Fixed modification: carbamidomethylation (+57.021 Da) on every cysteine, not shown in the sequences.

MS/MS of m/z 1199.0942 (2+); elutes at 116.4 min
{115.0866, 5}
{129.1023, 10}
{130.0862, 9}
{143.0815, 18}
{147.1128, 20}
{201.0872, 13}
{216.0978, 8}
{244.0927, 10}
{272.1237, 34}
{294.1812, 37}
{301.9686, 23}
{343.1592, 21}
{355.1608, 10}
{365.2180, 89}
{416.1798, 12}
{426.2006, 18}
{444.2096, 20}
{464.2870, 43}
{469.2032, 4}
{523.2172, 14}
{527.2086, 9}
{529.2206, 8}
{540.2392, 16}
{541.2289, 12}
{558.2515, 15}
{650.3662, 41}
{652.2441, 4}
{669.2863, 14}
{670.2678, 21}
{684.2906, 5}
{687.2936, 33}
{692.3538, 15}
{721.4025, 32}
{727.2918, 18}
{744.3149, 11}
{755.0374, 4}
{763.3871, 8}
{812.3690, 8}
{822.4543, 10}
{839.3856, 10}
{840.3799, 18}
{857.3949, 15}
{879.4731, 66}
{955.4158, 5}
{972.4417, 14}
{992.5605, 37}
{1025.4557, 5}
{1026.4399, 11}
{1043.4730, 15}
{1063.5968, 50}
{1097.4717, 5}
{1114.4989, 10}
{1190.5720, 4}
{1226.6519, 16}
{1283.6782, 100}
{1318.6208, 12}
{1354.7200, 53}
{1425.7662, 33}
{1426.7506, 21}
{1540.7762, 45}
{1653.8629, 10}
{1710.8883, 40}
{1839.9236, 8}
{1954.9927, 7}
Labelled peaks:
- 115.0866: a2
- 129.1023: y1-18
- 130.0862: y1-17
- 143.0815: b2
- 147.1128: y1
- 201.0872: int AE
- 216.0978: int TN
- 244.0927: int NE
- 272.1237: b3
- 294.1812: y2
- 343.1592: b4
- 365.2180: y3
- 416.1798: int EATN
- 426.2006: b5-18
- 444.2096: b5
- 464.2870: y4
- 540.2392: b6-18
- 541.2289: b6-17
- 558.2515: b6
- 650.3662: y5
- 669.2863: b7-18
- 670.2678: b7-17
- 687.2936: b7
- 721.4025: y6
- 727.2918: b8-17
- 744.3149: b8
- 822.4543: y7
- 839.3856: b9-18
- 840.3799: b9-17
- 857.3949: b9
- 879.4731: y8
- 992.5605: y9
- 1025.4557: b11-18
- 1026.4399: b11-17
- 1043.4730: b11
- 1063.5968: y10
- 1097.4717: b12-17
- 1114.4989: b12
- 1190.5720: parent-17^2
- 1226.6519: y11
- 1283.6782: y12
- 1354.7200: y13
- 1425.7662: y14
- 1540.7762: y15
- 1653.8629: y16
- 1710.8883: y17
- 1839.9236: y18
Match: AAEATNEGLDAAGYALGTAWVAFK
Estimated probability: 99%
Other contenders: none found
Calculated mass: 2396.1648 Da
Precursor mass error: +3.8 ppm
Share of listed intensity explained: 87%
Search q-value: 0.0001
Measured neutral mass: 2396.174 Da

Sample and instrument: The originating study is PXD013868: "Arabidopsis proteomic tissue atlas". Species of origin: Arabidopsis thaliana. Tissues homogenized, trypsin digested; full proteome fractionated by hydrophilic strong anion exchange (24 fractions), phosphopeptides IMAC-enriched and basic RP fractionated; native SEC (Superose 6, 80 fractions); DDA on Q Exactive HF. Sample details: strain: Columbia-0; genotype: wild type. Proteins were digested with trypsin. Tandem mass spectra were obtained on Q Exactive HF by means of HCD fragmentation.